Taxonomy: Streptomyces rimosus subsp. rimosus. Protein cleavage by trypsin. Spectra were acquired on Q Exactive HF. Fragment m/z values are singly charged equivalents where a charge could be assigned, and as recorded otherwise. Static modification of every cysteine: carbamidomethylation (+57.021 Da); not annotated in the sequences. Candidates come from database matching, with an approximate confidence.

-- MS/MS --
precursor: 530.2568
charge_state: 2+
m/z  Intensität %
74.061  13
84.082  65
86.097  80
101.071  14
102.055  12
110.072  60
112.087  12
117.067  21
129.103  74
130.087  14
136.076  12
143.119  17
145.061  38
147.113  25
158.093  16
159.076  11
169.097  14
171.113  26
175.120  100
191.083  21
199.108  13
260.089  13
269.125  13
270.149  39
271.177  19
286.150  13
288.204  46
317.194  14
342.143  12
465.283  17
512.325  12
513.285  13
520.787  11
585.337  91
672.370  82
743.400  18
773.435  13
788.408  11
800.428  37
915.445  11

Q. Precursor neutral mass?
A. 1058.499 Da, found by subtracting 1.00728 from the m/z and multiplying the difference by 2.

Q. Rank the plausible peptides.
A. SGDGASPAELR [0.99]

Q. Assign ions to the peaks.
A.
* 175.120 = y1+
* 288.204 = y2+
* 585.337 = y5+
* 672.370 = y6+
* 743.400 = y7+
* 800.428 = y8+
* 145.061 = b2+
* 260.089 = b3+
* 158.093 = y1-NH3+
* 271.177 = y2-NH3+
* 117.067 = a2+
* 159.076 = int AS
* 169.097 = int PA
* 86.097 = L/I immonium
* 102.055 = E immonium
* 112.087 = R-NH3 immonium

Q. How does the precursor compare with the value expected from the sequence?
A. Since the calculated m/z is 530.2569, the error works out to -0.2 ppm.

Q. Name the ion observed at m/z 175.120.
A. m/z 175.120 is identified as y1+, representing the last residue (R), charge 1+.

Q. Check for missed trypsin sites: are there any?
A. None present.